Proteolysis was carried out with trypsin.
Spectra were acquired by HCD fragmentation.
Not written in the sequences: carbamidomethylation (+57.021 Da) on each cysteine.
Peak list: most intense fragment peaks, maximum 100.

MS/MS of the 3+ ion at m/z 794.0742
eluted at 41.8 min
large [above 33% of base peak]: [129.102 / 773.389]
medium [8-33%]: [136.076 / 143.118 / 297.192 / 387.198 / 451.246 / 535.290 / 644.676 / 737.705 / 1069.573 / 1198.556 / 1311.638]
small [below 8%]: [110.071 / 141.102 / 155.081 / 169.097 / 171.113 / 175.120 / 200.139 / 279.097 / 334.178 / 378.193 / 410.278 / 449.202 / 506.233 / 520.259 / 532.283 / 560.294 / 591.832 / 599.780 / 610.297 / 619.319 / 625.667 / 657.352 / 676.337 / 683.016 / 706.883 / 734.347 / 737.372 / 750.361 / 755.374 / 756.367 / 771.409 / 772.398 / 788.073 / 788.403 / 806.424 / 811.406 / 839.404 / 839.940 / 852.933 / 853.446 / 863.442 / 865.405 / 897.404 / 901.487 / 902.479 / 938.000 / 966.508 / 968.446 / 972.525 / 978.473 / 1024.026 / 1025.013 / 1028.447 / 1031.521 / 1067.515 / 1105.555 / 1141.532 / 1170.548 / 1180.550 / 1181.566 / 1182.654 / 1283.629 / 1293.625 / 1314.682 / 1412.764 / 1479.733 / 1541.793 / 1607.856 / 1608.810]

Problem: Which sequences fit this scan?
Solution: GLYDGPVHEVMLPAKPGSGTQAR
Conf.: 0.99
Alternative assignments: none

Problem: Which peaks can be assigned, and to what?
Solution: {"175.120": "y1", "532.283": "y5", "619.319": "y6", "676.337": "y7", "773.389": "y8", "387.198": "y8^2+", "901.487": "y9", "451.246": "y9^2+", "972.525": "y10", "1069.573": "y11", "535.290": "y11^2+", "1182.654": "y12", "591.832": "y12^2+", "657.352": "y13^2+", "1412.764": "y14", "706.883": "y14^2+", "1541.793": "y15", "771.409": "y15^2+", "839.940": "y16^2+", "938.000": "y18^2+", "966.508": "y19^2+", "1024.026": "y20^2+", "683.016": "y20^3+", "1105.555": "y21^2+", "737.372": "y21^3+", "171.113": "b2", "334.178": "b3", "449.202": "b4", "839.404": "b8", "968.446": "b9", "1067.515": "b10", "1198.556": "b11", "599.780": "b11^2+", "1311.638": "b12", "1479.733": "b14", "852.933": "b16^2+", "755.374": "y8-H2O", "756.367": "y8-NH3", "378.193": "y8-H2O^2+", "1180.550": "b11-H2O", "1293.625": "b12-H2O", "143.118": "a2", "811.406": "a8", "788.073": "p-H2O^3+", "788.403": "p-NH3^3+", "141.102": "PA-CO internal", "155.081": "GP internal", "169.097": "PA internal", "200.139": "AK internal", "279.097": "YD internal", "297.192": "PAK internal", "410.278": "LPAK internal", "110.071": "imm(H)", "136.076": "imm(Y)", "737.705": "y21^3+ iso1"}